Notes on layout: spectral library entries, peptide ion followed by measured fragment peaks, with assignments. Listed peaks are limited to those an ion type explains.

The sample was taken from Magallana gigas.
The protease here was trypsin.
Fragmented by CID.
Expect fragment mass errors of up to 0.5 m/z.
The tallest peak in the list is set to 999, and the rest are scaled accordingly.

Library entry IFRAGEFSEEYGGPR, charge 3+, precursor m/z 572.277
272.2 73 y2
275.3 75 y5++
329.3 275 y3
386.3 999 y4
387.4 60 y4 13C
447.9 93 y8++
454.8 62 b8++
510.4 135 b9-H2O++
519.5 281 b9++
521.3 73 y9++
549.4 791 y5
550.4 142 y5 13C
584.0 157 b10++
656.5 249 b6-H2O or b11-H2O++
665.5 652 b11++
674.5 194 b6
675.7 53 b6 13C
678.4 521 y6
693.9 251 b12++
722.5 89 b13++
728.0 123 y13++
801.6 67 y14++
807.5 196 y7
821.4 176 b7
822.5 50 b7 13C
894.5 82 y8
908.6 119 b8
1037.6 67 b9
1166.5 83 b10
Conf.: 99%

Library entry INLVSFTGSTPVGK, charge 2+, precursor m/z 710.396
204.2 21 y2
228.1 77 b2
341.2 172 b3
400.4 279 y4
412.4 53 a4
423.3 25 b4-NH3
440.2 155 b4
501.4 140 y5
509.2 42 b5-H2O
527.3 47 b5
597.0 45 y12++
645.4 404 y7
656.3 32 b6-H2O
657.4 43 b6-NH3
658.3 23 b6-NH3 13C
674.5 79 b6
701.4 214 precursor-H2O++
728.4 24 y8-H2O
746.5 300 y8
757.4 116 b7-H2O
775.4 82 b7
814.5 41 b8-H2O
832.6 49 b8
875.4 26 y9-H2O
893.6 275 y9
901.5 49 b9-H2O
919.4 75 b9
962.6 84 y10-H2O
980.5 999 y10
1002.4 177 b10-H2O
1020.4 139 b10
1079.6 315 y11
1192.6 127 y12
1198.6 79 b12-H2O
1216.5 160 b12
1273.6 28 b13
Conf.: 99%

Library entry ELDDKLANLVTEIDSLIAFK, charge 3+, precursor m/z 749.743
294.2 140 y2
365.3 404 y3
478.3 502 y4
479.4 62 y4 13C
507.0 89 b9++
556.4 243 b10++
569.0 232 y10++
591.5 83 y5
607.1 149 b11++
662.3 234 b12-H2O++
671.6 341 b12++
678.5 218 y6
727.9 380 b13++
731.9 83 y13++
785.6 310 b14++
793.5 559 y7
794.5 112 y7 13C
829.1 140 b15++
871.4 66 a8
885.7 700 b16++
899.6 96 b8
906.6 353 y8
907.6 88 y8 13C
942.2 999 b17++
968.8 352 b18-H2O++
977.7 710 b18++
1012.5 120 b9
1035.6 151 y9
1036.8 79 y9 13C
1042.2 308 b19-H2O++
1051.2 826 b19++
1111.6 182 b10
1112.7 88 b10 13C
1136.6 589 y10
1137.7 194 y10 13C
Conf.: 99%